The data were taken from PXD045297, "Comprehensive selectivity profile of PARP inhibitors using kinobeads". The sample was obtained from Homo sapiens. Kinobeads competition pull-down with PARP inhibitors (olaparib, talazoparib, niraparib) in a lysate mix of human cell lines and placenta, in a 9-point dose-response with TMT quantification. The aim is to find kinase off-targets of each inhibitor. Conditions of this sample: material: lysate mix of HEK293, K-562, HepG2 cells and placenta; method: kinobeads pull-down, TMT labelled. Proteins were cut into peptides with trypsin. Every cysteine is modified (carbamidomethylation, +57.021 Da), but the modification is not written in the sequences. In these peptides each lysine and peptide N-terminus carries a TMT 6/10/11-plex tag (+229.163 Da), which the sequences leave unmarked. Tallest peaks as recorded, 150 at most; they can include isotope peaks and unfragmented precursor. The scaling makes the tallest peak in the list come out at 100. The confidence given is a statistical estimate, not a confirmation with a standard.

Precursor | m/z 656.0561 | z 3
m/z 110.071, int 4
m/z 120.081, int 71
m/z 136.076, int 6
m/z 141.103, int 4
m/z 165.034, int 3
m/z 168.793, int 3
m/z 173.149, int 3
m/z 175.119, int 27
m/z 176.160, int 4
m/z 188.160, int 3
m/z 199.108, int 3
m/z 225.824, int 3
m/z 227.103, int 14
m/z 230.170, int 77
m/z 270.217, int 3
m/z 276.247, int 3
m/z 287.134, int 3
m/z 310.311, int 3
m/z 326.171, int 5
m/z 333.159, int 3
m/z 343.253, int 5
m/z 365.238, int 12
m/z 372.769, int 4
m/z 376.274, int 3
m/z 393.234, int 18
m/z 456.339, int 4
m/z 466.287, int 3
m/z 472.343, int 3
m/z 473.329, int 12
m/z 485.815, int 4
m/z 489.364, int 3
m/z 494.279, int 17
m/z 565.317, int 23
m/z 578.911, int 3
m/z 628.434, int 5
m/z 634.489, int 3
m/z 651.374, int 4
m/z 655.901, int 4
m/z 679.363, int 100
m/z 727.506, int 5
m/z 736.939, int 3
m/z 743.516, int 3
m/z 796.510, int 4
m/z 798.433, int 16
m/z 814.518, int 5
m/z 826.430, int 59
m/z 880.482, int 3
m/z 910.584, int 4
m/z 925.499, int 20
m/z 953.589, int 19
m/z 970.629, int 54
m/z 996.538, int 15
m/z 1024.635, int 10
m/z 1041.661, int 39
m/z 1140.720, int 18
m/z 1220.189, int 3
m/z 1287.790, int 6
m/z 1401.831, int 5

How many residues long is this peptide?
It contains 13 residues.

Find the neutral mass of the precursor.
Multiplying (m/z − 1.00728) by 3 gives a neutral mass of 1965.146 Da.

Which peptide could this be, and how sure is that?
YTANFVAPEVLKR
Assignment confidence: confident, 99%
Other possibilities: none found

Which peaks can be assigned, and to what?
y1 +R	175.119
y4(2+) +VLK	372.769
y6 +PE	970.629
y6(2+)	485.815
y7 +A	1041.661
y8 +V	1140.720
y9 +F	1287.790
y10 +N	1401.831
y11(2+) +A	736.939
b1 +Y	393.234
b2 +T	494.279
b3 +A	565.317
b4 +N	679.363
b5 +F	826.430
b6 +V	925.499
b7 +A	996.538
y3-NH3	628.434
y4-NH3	727.506
y6-NH3	953.589
y7-NH3	1024.635
a1	365.238
a2	466.287
a5	798.433
internal-PE-CO	199.108
internal-PE	227.103
internal-TAN	287.134
internal-PEV	326.171
internal-ANF	333.159
internal-PEVLK	796.510
F immonium	120.081
Y immonium	136.076
cleaved tag	230.170

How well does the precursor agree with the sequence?
The calculated m/z equals 656.0557; accordingly, the error equals +0.6 ppm.

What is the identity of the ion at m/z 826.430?
m/z 826.430 is b5: the first 5 residues (YTANF), charge 1+.

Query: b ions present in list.
b1, b2, b3, b4, b5, b6 and b7.

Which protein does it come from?
Ribosomal protein S6 kinase alpha-1 (RPS6KA1, Q15418), residues 576 to 588; the same sequence is also encoded elsewhere (other genes: 2).